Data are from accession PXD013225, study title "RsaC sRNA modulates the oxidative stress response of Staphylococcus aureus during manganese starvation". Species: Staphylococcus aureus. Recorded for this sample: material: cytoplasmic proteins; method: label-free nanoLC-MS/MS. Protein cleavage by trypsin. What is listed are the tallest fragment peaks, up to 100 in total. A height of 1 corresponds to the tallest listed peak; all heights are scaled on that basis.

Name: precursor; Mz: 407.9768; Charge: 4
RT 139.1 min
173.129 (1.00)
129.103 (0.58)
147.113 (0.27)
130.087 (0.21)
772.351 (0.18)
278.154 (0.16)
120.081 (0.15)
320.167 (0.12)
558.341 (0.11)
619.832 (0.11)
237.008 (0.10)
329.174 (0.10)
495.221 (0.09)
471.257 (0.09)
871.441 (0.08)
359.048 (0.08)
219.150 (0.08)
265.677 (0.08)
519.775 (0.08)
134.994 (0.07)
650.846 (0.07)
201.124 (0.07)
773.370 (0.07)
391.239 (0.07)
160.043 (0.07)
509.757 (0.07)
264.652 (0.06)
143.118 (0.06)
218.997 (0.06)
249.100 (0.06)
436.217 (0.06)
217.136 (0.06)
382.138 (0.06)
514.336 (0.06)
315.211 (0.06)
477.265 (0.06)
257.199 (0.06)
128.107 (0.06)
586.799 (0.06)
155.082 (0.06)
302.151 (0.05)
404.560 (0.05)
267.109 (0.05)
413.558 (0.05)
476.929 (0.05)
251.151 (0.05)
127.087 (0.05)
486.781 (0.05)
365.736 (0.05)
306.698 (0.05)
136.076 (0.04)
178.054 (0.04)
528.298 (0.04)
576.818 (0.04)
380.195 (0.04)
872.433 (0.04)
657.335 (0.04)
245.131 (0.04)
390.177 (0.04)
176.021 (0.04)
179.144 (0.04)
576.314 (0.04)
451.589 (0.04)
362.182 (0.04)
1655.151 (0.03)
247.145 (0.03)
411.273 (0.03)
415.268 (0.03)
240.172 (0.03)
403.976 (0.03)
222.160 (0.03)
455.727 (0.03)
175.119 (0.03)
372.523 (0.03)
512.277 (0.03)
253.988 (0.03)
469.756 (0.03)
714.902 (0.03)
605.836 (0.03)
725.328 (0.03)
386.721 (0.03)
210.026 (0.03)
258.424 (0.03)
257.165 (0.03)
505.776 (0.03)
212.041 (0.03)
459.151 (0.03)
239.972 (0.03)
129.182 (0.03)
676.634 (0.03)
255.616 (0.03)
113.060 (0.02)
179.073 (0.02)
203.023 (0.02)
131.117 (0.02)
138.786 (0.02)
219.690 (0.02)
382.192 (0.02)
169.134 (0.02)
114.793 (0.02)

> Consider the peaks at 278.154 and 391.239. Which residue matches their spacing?
Gap: 113.085 | Match: leucine or isoleucine (L/I) | Residue mass: 113.084

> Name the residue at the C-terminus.
Lysine (K)

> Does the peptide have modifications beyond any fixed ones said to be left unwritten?
No, there is none to report.

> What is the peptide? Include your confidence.
SIKKGPFVDEHLMK [confident, 99%]

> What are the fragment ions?
m/z 120.08: imm(F)
m/z 127.09: int. GP-CO
m/z 129.10: y1-H2O
m/z 130.09: y1-NH3
m/z 147.11: y1
m/z 155.08: int. GP
m/z 173.13: a2
m/z 201.12: b2
m/z 217.14: int. PF-CO
m/z 219.15: int. FV-CO
m/z 245.13: int. PF
m/z 247.15: int. FV
m/z 249.10: int. EH-H2O
m/z 251.15: int. HL
m/z 257.20: int. KK
m/z 264.65: y4²⁺
m/z 267.11: int. EH
m/z 278.15: y2
m/z 302.15: int. GPF
m/z 320.17: y5-H2O²⁺
m/z 329.17: y5²⁺
m/z 362.18: int. EHL-H2O
m/z 372.52: y9³⁺
m/z 380.20: int. EHL
m/z 382.14: int. DEH
m/z 382.19: int. HLM
m/z 391.24: y3
m/z 411.27: int. KKGP
m/z 413.56: b11³⁺
m/z 476.93: y12³⁺
m/z 477.27: y12³⁺ iso1
m/z 486.78: b9²⁺
m/z 495.22: int. DEHL
m/z 509.76: y8²⁺
m/z 514.34: b5
m/z 528.30: y4
m/z 586.80: y10²⁺
m/z 619.83: b11²⁺
m/z 650.85: y11²⁺
m/z 657.34: y5
m/z 725.33: int. PFVDEH
m/z 871.44: y7

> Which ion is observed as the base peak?
Ion: a2. m/z: 173.129. Corresponds to the first 2 residues (SI), charge 1+, minus CO.